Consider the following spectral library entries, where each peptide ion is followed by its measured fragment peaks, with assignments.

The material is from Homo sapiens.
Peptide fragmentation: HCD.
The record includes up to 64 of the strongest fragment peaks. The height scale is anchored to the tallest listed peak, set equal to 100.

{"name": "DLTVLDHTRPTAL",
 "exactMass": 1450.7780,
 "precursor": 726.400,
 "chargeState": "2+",
 "ms2": [
  {"mz": 1269.54, "intensity": 66},
  {"mz": 1212.52, "intensity": 11},
  {"mz": 1122.62, "intensity": 21, "label": "y10"},
  {"mz": 1097.50, "intensity": 27},
  {"mz": 1051.55, "intensity": 47, "label": "b9"},
  {"mz": 1023.94, "intensity": 11},
  {"mz": 1023.56, "intensity": 88, "label": "y9"},
  {"mz": 988.44, "intensity": 25},
  {"mz": 987.94, "intensity": 18},
  {"mz": 911.46, "intensity": 63},
  {"mz": 910.47, "intensity": 94, "label": "y8"},
  {"mz": 895.45, "intensity": 16, "label": "b8"},
  {"mz": 892.47, "intensity": 10, "label": "y8-H2O"},
  {"mz": 815.87, "intensity": 37},
  {"mz": 795.45, "intensity": 100, "label": "y7"},
  {"mz": 794.40, "intensity": 18, "label": "b7"},
  {"mz": 717.89, "intensity": 58, "label": "precursor-H2O++ isotope"},
  {"mz": 717.39, "intensity": 50, "label": "precursor-H2O++"},
  {"mz": 668.89, "intensity": 11, "label": "y12++"},
  {"mz": 667.36, "intensity": 18},
  {"mz": 660.85, "intensity": 15, "label": "b12++"},
  {"mz": 658.39, "intensity": 58, "label": "y6"},
  {"mz": 657.35, "intensity": 12, "label": "b6"},
  {"mz": 639.34, "intensity": 11, "label": "b6-H2O"},
  {"mz": 637.33, "intensity": 17},
  {"mz": 612.34, "intensity": 28, "label": "y11++"},
  {"mz": 561.82, "intensity": 17, "label": "y10++"},
  {"mz": 557.34, "intensity": 41, "label": "y5"},
  {"mz": 542.32, "intensity": 14, "label": "b5"},
  {"mz": 536.32, "intensity": 25},
  {"mz": 512.28, "intensity": 12, "label": "y9++"},
  {"mz": 489.21, "intensity": 15},
  {"mz": 478.30, "intensity": 10},
  {"mz": 471.21, "intensity": 48},
  {"mz": 435.27, "intensity": 26},
  {"mz": 429.23, "intensity": 37, "label": "b4"},
  {"mz": 423.24, "intensity": 32},
  {"mz": 411.22, "intensity": 94, "label": "b4-H2O"},
  {"mz": 406.16, "intensity": 11},
  {"mz": 401.24, "intensity": 72, "label": "y4"},
  {"mz": 383.23, "intensity": 12, "label": "y4-H2O"},
  {"mz": 382.17, "intensity": 14},
  {"mz": 376.15, "intensity": 11},
  {"mz": 345.14, "intensity": 11},
  {"mz": 330.17, "intensity": 61, "label": "b3"},
  {"mz": 326.15, "intensity": 12},
  {"mz": 312.16, "intensity": 98, "label": "b3-H2O"},
  {"mz": 277.12, "intensity": 25},
  {"mz": 276.17, "intensity": 15},
  {"mz": 253.12, "intensity": 20},
  {"mz": 249.12, "intensity": 29},
  {"mz": 229.12, "intensity": 33, "label": "b2"},
  {"mz": 219.10, "intensity": 35},
  {"mz": 203.09, "intensity": 13},
  {"mz": 201.12, "intensity": 64, "label": "a2"},
  {"mz": 199.11, "intensity": 12, "label": "int. PT"},
  {"mz": 185.13, "intensity": 20, "label": "y2-H2O"},
  {"mz": 175.12, "intensity": 19},
  {"mz": 175.09, "intensity": 24},
  {"mz": 173.13, "intensity": 12},
  {"mz": 157.13, "intensity": 48},
  {"mz": 136.08, "intensity": 43},
  {"mz": 130.07, "intensity": 11},
  {"mz": 120.08, "intensity": 30}
]}
Match probability: 90%

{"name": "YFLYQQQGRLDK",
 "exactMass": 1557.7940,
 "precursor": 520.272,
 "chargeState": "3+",
 "ms2": [
  {"mz": 1135.58, "intensity": 5, "label": "y9"},
  {"mz": 1102.57, "intensity": 2},
  {"mz": 989.48, "intensity": 2},
  {"mz": 981.58, "intensity": 2},
  {"mz": 972.52, "intensity": 9, "label": "y8"},
  {"mz": 955.50, "intensity": 5, "label": "y8-NH3"},
  {"mz": 844.46, "intensity": 12, "label": "y7"},
  {"mz": 827.44, "intensity": 5, "label": "y7-NH3"},
  {"mz": 826.46, "intensity": 2, "label": "y7-H2O"},
  {"mz": 826.42, "intensity": 2},
  {"mz": 716.41, "intensity": 8, "label": "y6"},
  {"mz": 698.36, "intensity": 2},
  {"mz": 624.84, "intensity": 3, "label": "y10++"},
  {"mz": 588.35, "intensity": 8, "label": "y5"},
  {"mz": 570.30, "intensity": 2},
  {"mz": 568.30, "intensity": 7, "label": "y9++"},
  {"mz": 550.78, "intensity": 2},
  {"mz": 502.14, "intensity": 9},
  {"mz": 478.25, "intensity": 4, "label": "y8-NH3++"},
  {"mz": 477.76, "intensity": 3, "label": "y8-H2O++"},
  {"mz": 469.25, "intensity": 2},
  {"mz": 460.25, "intensity": 2},
  {"mz": 456.32, "intensity": 2},
  {"mz": 416.04, "intensity": 3},
  {"mz": 413.71, "intensity": 2},
  {"mz": 404.16, "intensity": 4},
  {"mz": 386.15, "intensity": 2},
  {"mz": 345.98, "intensity": 3},
  {"mz": 344.98, "intensity": 2},
  {"mz": 311.14, "intensity": 9, "label": "b2"},
  {"mz": 300.06, "intensity": 10},
  {"mz": 299.06, "intensity": 11},
  {"mz": 292.13, "intensity": 6, "label": "int. YQ"},
  {"mz": 283.14, "intensity": 37, "label": "a2"},
  {"mz": 277.15, "intensity": 3, "label": "int. LY"},
  {"mz": 261.16, "intensity": 4, "label": "int. FL"},
  {"mz": 257.12, "intensity": 2, "label": "int. QQ"},
  {"mz": 249.16, "intensity": 11, "label": "int. LY-CO"},
  {"mz": 240.10, "intensity": 3},
  {"mz": 237.13, "intensity": 2},
  {"mz": 233.17, "intensity": 10, "label": "int. FL-CO"},
  {"mz": 216.13, "intensity": 2},
  {"mz": 211.14, "intensity": 3},
  {"mz": 209.98, "intensity": 3},
  {"mz": 200.14, "intensity": 2},
  {"mz": 198.12, "intensity": 3},
  {"mz": 183.15, "intensity": 2},
  {"mz": 181.10, "intensity": 5},
  {"mz": 175.12, "intensity": 3},
  {"mz": 174.06, "intensity": 2},
  {"mz": 173.13, "intensity": 2},
  {"mz": 168.06, "intensity": 2},
  {"mz": 167.06, "intensity": 6},
  {"mz": 147.11, "intensity": 6, "label": "y1"},
  {"mz": 147.04, "intensity": 3},
  {"mz": 136.08, "intensity": 100, "label": "imm(Y)"},
  {"mz": 133.13, "intensity": 2},
  {"mz": 130.09, "intensity": 5, "label": "y1-NH3"},
  {"mz": 129.10, "intensity": 7, "label": "y1-H2O"},
  {"mz": 129.07, "intensity": 2},
  {"mz": 120.08, "intensity": 37, "label": "imm(F)"},
  {"mz": 119.05, "intensity": 5},
  {"mz": 110.07, "intensity": 5},
  {"mz": 101.07, "intensity": 6, "label": "imm(Q)"}
]}
Match probability: 99%

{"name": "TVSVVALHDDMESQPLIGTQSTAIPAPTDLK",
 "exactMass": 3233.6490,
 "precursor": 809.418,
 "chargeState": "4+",
 "ms2": [
  {"mz": 2042.17, "intensity": 3},
  {"mz": 1839.95, "intensity": 4},
  {"mz": 1512.70, "intensity": 13, "label": "b14"},
  {"mz": 1495.73, "intensity": 7},
  {"mz": 1494.69, "intensity": 12, "label": "b14-H2O"},
  {"mz": 1384.65, "intensity": 6, "label": "b13"},
  {"mz": 1367.63, "intensity": 4},
  {"mz": 1312.59, "intensity": 10},
  {"mz": 1298.64, "intensity": 7},
  {"mz": 1297.60, "intensity": 11, "label": "b12"},
  {"mz": 1295.57, "intensity": 3},
  {"mz": 1294.59, "intensity": 8},
  {"mz": 1202.59, "intensity": 16},
  {"mz": 1201.58, "intensity": 15},
  {"mz": 1168.56, "intensity": 10, "label": "b11"},
  {"mz": 1167.53, "intensity": 3},
  {"mz": 1126.49, "intensity": 3},
  {"mz": 1113.61, "intensity": 7, "label": "y11"},
  {"mz": 1097.50, "intensity": 10},
  {"mz": 1037.52, "intensity": 7, "label": "b10"},
  {"mz": 1027.41, "intensity": 4},
  {"mz": 1016.56, "intensity": 4},
  {"mz": 925.53, "intensity": 8, "label": "y9"},
  {"mz": 911.39, "intensity": 4},
  {"mz": 904.41, "intensity": 4},
  {"mz": 903.40, "intensity": 4},
  {"mz": 854.51, "intensity": 12, "label": "y8"},
  {"mz": 843.29, "intensity": 4},
  {"mz": 741.41, "intensity": 100, "label": "y7"},
  {"mz": 723.40, "intensity": 7, "label": "y7-H2O"},
  {"mz": 644.36, "intensity": 9, "label": "y6"},
  {"mz": 610.36, "intensity": 3, "label": "int. PLIGTQ"},
  {"mz": 595.31, "intensity": 8, "label": "int. PAPTDL"},
  {"mz": 592.35, "intensity": 6},
  {"mz": 573.32, "intensity": 59, "label": "y5"},
  {"mz": 573.24, "intensity": 3},
  {"mz": 555.31, "intensity": 8, "label": "y5-H2O"},
  {"mz": 482.29, "intensity": 3},
  {"mz": 482.23, "intensity": 19, "label": "int. PAPTD"},
  {"mz": 476.27, "intensity": 3, "label": "y4"},
  {"mz": 451.28, "intensity": 11},
  {"mz": 451.21, "intensity": 5},
  {"mz": 436.22, "intensity": 3},
  {"mz": 427.22, "intensity": 11, "label": "int. PTDL"},
  {"mz": 399.22, "intensity": 11},
  {"mz": 375.22, "intensity": 7, "label": "y3"},
  {"mz": 371.21, "intensity": 7, "label": "y7++"},
  {"mz": 369.21, "intensity": 11, "label": "b4-H2O"},
  {"mz": 368.12, "intensity": 3, "label": "int. HDD"},
  {"mz": 357.21, "intensity": 4, "label": "y3-H2O"},
  {"mz": 324.23, "intensity": 4, "label": "int. PLI"},
  {"mz": 314.13, "intensity": 39, "label": "int. PTD"},
  {"mz": 302.15, "intensity": 13},
  {"mz": 299.14, "intensity": 4},
  {"mz": 296.12, "intensity": 13, "label": "int. PTD-H2O"},
  {"mz": 288.15, "intensity": 4, "label": "b3"},
  {"mz": 270.15, "intensity": 16, "label": "b3-H2O"},
  {"mz": 269.12, "intensity": 8},
  {"mz": 268.16, "intensity": 7},
  {"mz": 260.20, "intensity": 19, "label": "y2"},
  {"mz": 253.09, "intensity": 3, "label": "int. HD"},
  {"mz": 245.13, "intensity": 10},
  {"mz": 242.11, "intensity": 7},
  {"mz": 226.12, "intensity": 3, "label": "int. QP"}
]}
Match probability: 99%

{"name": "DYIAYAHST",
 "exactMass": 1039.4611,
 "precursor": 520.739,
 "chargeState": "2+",
 "ms2": [
  {"mz": 893.43, "intensity": 2},
  {"mz": 822.40, "intensity": 3},
  {"mz": 812.38, "intensity": 2},
  {"mz": 762.37, "intensity": 9, "label": "y7"},
  {"mz": 685.33, "intensity": 6},
  {"mz": 675.33, "intensity": 2},
  {"mz": 649.29, "intensity": 30, "label": "y6"},
  {"mz": 643.32, "intensity": 2},
  {"mz": 631.28, "intensity": 6, "label": "y6-H2O"},
  {"mz": 617.83, "intensity": 2},
  {"mz": 578.26, "intensity": 11, "label": "y5"},
  {"mz": 572.26, "intensity": 2},
  {"mz": 569.27, "intensity": 2},
  {"mz": 560.24, "intensity": 2, "label": "y5-H2O"},
  {"mz": 556.29, "intensity": 5},
  {"mz": 530.23, "intensity": 7},
  {"mz": 528.29, "intensity": 2},
  {"mz": 503.77, "intensity": 3},
  {"mz": 486.88, "intensity": 3},
  {"mz": 478.34, "intensity": 8},
  {"mz": 459.20, "intensity": 3, "label": "int. YAHS"},
  {"mz": 447.22, "intensity": 2},
  {"mz": 443.21, "intensity": 12, "label": "int. AYAH"},
  {"mz": 415.20, "intensity": 11},
  {"mz": 411.70, "intensity": 2},
  {"mz": 397.18, "intensity": 6, "label": "y4-H2O"},
  {"mz": 392.18, "intensity": 5, "label": "b3"},
  {"mz": 372.17, "intensity": 7, "label": "int. YAH"},
  {"mz": 344.16, "intensity": 15, "label": "y3"},
  {"mz": 326.15, "intensity": 8, "label": "y3-H2O"},
  {"mz": 322.97, "intensity": 2},
  {"mz": 320.97, "intensity": 3},
  {"mz": 296.14, "intensity": 3, "label": "int. AHS"},
  {"mz": 279.10, "intensity": 35, "label": "b2"},
  {"mz": 251.10, "intensity": 100, "label": "a2"},
  {"mz": 235.11, "intensity": 2, "label": "int. AY"},
  {"mz": 233.09, "intensity": 5},
  {"mz": 228.13, "intensity": 7},
  {"mz": 225.10, "intensity": 8, "label": "int. HS"},
  {"mz": 209.10, "intensity": 15, "label": "int. AH"},
  {"mz": 207.99, "intensity": 2},
  {"mz": 207.09, "intensity": 2},
  {"mz": 191.08, "intensity": 2},
  {"mz": 188.07, "intensity": 2},
  {"mz": 187.14, "intensity": 2},
  {"mz": 185.13, "intensity": 9, "label": "int. IA"},
  {"mz": 181.14, "intensity": 5},
  {"mz": 181.11, "intensity": 5, "label": "int. AH-CO"},
  {"mz": 180.08, "intensity": 2},
  {"mz": 168.96, "intensity": 5},
  {"mz": 166.97, "intensity": 6},
  {"mz": 157.13, "intensity": 6, "label": "int. IA-CO"},
  {"mz": 146.06, "intensity": 3},
  {"mz": 136.09, "intensity": 3},
  {"mz": 136.08, "intensity": 27, "label": "imm(Y)"},
  {"mz": 135.07, "intensity": 2},
  {"mz": 134.99, "intensity": 2},
  {"mz": 133.13, "intensity": 2},
  {"mz": 130.07, "intensity": 2},
  {"mz": 129.10, "intensity": 3},
  {"mz": 120.08, "intensity": 8},
  {"mz": 110.07, "intensity": 36, "label": "imm(H)"},
  {"mz": 102.06, "intensity": 6, "label": "y1-H2O"},
  {"mz": 101.07, "intensity": 2}
]}
Match probability: 99%

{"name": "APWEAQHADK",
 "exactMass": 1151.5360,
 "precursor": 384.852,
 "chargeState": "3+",
 "ms2": [
  {"mz": 984.44, "intensity": 13, "label": "y8"},
  {"mz": 970.16, "intensity": 4},
  {"mz": 838.35, "intensity": 5},
  {"mz": 821.32, "intensity": 10},
  {"mz": 798.37, "intensity": 40, "label": "y7"},
  {"mz": 780.36, "intensity": 14, "label": "y7-H2O"},
  {"mz": 669.33, "intensity": 44, "label": "y6"},
  {"mz": 652.27, "intensity": 13},
  {"mz": 635.26, "intensity": 4},
  {"mz": 581.27, "intensity": 11, "label": "y5-NH3"},
  {"mz": 541.26, "intensity": 5, "label": "y9++"},
  {"mz": 537.24, "intensity": 4, "label": "b5-H2O"},
  {"mz": 536.25, "intensity": 4},
  {"mz": 501.24, "intensity": 5},
  {"mz": 492.73, "intensity": 19, "label": "y8++"},
  {"mz": 484.22, "intensity": 70, "label": "b4"},
  {"mz": 477.21, "intensity": 13},
  {"mz": 470.24, "intensity": 36, "label": "y4"},
  {"mz": 468.20, "intensity": 17},
  {"mz": 466.20, "intensity": 4, "label": "b4-H2O"},
  {"mz": 448.19, "intensity": 4},
  {"mz": 420.20, "intensity": 5},
  {"mz": 413.18, "intensity": 15, "label": "int. PWE"},
  {"mz": 399.69, "intensity": 11, "label": "y7++"},
  {"mz": 397.68, "intensity": 4},
  {"mz": 390.68, "intensity": 28, "label": "y7-H2O++"},
  {"mz": 375.17, "intensity": 6},
  {"mz": 361.17, "intensity": 98, "label": "y9+++"},
  {"mz": 355.50, "intensity": 4},
  {"mz": 342.14, "intensity": 4},
  {"mz": 337.16, "intensity": 8, "label": "b3-H2O"},
  {"mz": 335.17, "intensity": 11, "label": "y6++"},
  {"mz": 333.18, "intensity": 26, "label": "y3"},
  {"mz": 324.13, "intensity": 14, "label": "int. HAD"},
  {"mz": 323.15, "intensity": 6},
  {"mz": 316.13, "intensity": 11, "label": "int. WE"},
  {"mz": 299.10, "intensity": 7},
  {"mz": 288.13, "intensity": 11, "label": "int. WE-CO"},
  {"mz": 284.14, "intensity": 33, "label": "int. PW"},
  {"mz": 262.14, "intensity": 36, "label": "y2"},
  {"mz": 256.14, "intensity": 29, "label": "int. PW-CO"},
  {"mz": 235.62, "intensity": 14, "label": "y4++"},
  {"mz": 226.12, "intensity": 4},
  {"mz": 225.10, "intensity": 11},
  {"mz": 216.10, "intensity": 15},
  {"mz": 209.10, "intensity": 12, "label": "int. HA"},
  {"mz": 173.13, "intensity": 42},
  {"mz": 170.06, "intensity": 41},
  {"mz": 169.10, "intensity": 19, "label": "b2"},
  {"mz": 159.09, "intensity": 87, "label": "imm(W)"},
  {"mz": 158.06, "intensity": 5},
  {"mz": 155.08, "intensity": 8},
  {"mz": 147.11, "intensity": 62, "label": "y1"},
  {"mz": 141.10, "intensity": 54, "label": "a2"},
  {"mz": 136.08, "intensity": 26},
  {"mz": 132.08, "intensity": 28},
  {"mz": 130.09, "intensity": 60, "label": "y1-NH3"},
  {"mz": 130.07, "intensity": 29},
  {"mz": 129.10, "intensity": 65, "label": "y1-H2O"},
  {"mz": 125.07, "intensity": 35},
  {"mz": 120.08, "intensity": 44},
  {"mz": 110.07, "intensity": 100, "label": "imm(H)"},
  {"mz": 102.06, "intensity": 11, "label": "imm(E)"},
  {"mz": 101.07, "intensity": 20, "label": "imm(Q)"}
]}
Match probability: 99%